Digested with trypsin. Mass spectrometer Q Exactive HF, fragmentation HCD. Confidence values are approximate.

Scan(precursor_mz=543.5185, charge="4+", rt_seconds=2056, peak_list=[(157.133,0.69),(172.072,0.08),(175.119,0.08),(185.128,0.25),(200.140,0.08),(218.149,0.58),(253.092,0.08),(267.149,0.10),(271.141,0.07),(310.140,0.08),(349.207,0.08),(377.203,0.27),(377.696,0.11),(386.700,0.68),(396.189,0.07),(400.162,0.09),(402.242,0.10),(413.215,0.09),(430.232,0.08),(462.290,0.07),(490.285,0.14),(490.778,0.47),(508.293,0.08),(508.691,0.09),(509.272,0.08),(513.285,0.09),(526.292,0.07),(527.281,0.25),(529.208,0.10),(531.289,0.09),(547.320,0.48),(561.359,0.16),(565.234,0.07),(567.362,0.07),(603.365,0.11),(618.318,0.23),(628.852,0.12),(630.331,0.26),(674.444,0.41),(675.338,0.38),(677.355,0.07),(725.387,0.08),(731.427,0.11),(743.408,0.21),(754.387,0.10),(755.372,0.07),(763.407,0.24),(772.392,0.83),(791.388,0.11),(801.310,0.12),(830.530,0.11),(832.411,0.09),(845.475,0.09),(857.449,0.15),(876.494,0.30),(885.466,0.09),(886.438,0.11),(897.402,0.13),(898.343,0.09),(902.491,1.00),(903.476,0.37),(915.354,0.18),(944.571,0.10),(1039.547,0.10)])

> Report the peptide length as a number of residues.
A total of 19 residues.

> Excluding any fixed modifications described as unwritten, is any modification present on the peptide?
No, none.

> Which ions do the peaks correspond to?
218.149: y2 +AK
430.232: y4 +PD
527.281: y5 +P
725.387: y7 +PT
490.778: y9^2 +VR
547.320: y10^2 +I
628.852: y11^2 +Y
886.438: y16^2
675.338: y18^3 +DH
400.162: b3 +FDH
529.208: b4 +E
801.310: b7 +TGN
915.354: b8 +N
200.140: y2-H2O
509.272: y5-H2O
677.355: y12-NH3^2
898.343: b8-NH3
310.140: PPD internal

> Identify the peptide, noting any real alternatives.
* FDHETGNNYIVRPTPPDAK, probability 99%
Another precursor seems to contribute: MKAELGINPGSEQVR/3 at m/z 543.62, with y1 175.119, y3 402.242, y4 531.289, y5 618.318, b7 743.408, y7 772.392, b8 857.449